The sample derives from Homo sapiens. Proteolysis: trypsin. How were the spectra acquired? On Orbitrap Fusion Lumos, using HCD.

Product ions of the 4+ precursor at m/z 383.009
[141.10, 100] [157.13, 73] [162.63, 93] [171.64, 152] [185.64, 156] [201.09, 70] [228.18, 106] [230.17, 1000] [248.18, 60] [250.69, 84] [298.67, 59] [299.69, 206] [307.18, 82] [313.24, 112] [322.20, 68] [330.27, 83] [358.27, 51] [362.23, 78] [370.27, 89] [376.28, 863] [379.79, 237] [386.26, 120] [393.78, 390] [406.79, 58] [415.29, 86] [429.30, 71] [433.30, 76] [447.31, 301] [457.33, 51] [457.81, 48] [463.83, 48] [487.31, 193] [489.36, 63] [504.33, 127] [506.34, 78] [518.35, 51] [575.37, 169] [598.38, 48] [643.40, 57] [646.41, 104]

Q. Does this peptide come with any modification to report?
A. Yes. Reportable: a TMT 6/10/11-plex tag on K2, a TMT 6/10/11-plex tag on K3 and a TMT 6/10/11-plex tag on K9.

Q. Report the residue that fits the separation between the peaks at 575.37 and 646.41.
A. The gap equals 71.04 and corresponds to alanine (A), which has a residue mass of 71.04.

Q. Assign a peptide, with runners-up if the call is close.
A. AK[TMT6plex]K[TMT6plex]PAGAAK[TMT6plex], secure

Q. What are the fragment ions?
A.
376.28,y1
447.31,y2
518.35,y3
575.37,y4
646.41,y5
429.30,b2
393.78,b3^2+
506.34,b6^2+
358.27,y1-H2O
230.17,whole tag

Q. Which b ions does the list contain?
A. b2, b3 and b6.

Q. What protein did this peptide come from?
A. Histone H1.4 (H1-4, P10412), residues 128 to 136.